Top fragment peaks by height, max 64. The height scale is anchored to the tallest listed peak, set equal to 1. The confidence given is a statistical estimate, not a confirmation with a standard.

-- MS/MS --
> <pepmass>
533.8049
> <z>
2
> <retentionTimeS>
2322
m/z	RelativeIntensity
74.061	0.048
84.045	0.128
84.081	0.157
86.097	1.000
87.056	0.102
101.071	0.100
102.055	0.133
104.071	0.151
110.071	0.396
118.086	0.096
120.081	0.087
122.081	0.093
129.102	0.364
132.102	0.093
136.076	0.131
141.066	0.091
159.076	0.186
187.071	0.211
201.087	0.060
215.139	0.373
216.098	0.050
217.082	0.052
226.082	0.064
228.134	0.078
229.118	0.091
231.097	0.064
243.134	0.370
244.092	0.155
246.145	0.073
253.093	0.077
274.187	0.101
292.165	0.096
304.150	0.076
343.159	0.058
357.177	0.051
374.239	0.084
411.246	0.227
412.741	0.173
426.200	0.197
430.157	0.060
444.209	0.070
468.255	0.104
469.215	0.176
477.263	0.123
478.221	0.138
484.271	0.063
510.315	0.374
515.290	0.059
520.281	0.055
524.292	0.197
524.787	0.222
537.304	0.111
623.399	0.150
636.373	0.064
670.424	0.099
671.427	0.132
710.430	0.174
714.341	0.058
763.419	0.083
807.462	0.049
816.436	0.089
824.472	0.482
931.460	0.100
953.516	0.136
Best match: IENSIVHRV (0.99)
Elemental formula: C46H79N15O14
Precursor mass error: +2.0 ppm
Explained intensity: 55%
Cleavages seen: 8 of 8
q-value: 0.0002
Matched peaks: 86.097: L/I immonium | 824.472: y7 | 110.071: H immonium | 510.315: y4 | 215.139: a2 | 243.134: b2 | 411.246: y3 | 426.200: b4-H2O | 710.430: y6 | 412.741: y7^2+ | 244.092: int(EN) | 623.399: y5 | 953.516: y8 | 102.055: E immonium | 84.045: E-H2O immonium | 477.263: y8^2+ | 468.255: y8-H2O^2+ | 87.056: N immonium | 274.187: y2 | 118.086: y1 | 444.209: b4 | 226.082: int(EN-H2O) | 357.177: b3 | 216.098: int(EN-CO)

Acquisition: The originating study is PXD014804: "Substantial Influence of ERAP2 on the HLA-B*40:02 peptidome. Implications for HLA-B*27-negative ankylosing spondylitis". The sample is from Homo sapiens. Conditions of this sample: strain: HMy2.C1R transfected with HLA-B*40:02; material: B lymphoblastoid cells; extract: HLA class I-bound peptides (W6/32 immunoaffinity, acid elution). There was no protease digestion in this experiment. Fragmentation was carried out by HCD, with Q Exactive as the instrument.